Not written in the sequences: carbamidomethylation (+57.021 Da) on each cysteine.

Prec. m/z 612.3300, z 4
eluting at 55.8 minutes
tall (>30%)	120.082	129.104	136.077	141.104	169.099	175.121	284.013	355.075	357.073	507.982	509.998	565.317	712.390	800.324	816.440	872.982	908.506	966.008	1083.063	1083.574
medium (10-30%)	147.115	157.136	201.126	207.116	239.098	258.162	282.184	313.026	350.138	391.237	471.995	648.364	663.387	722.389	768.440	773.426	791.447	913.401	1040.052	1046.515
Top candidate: PALSFDAISTLRGEYLFFKDR - 0.99
Modified residues: none
Elemental formula: C114H172N28O32
Mass error: +8.8 ppm
Share of listed intensity explained: 53%
Bond coverage: 10 of 20
Protein match: Stromelysin-2 (MMP10, P09238)
Position in protein: 291-311
Neutral mass: 2445.291 Da
Order taken from the database: P1-A2, S4-F5, S9-T10, L11-L16, F18-D20
Ion assignments: [(816.440, "y13++"), (120.082, "immonium F"), (169.099, "b2"), (712.390, "y5"), (966.008, "y16++"), (1083.574, "y18++ isotope"), (141.104, "a2"), (908.506, "y15++"), (136.077, "immonium Y"), (565.317, "y4"), (175.121, "y1"), (872.982, "y14++"), (1083.063, "y18++"), (722.389, "y11++"), (201.126, "LS internal"), (350.138, "SFD internal"), (282.184, "b3")]

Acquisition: Sample species: Homo sapiens. Fragmented by HCD.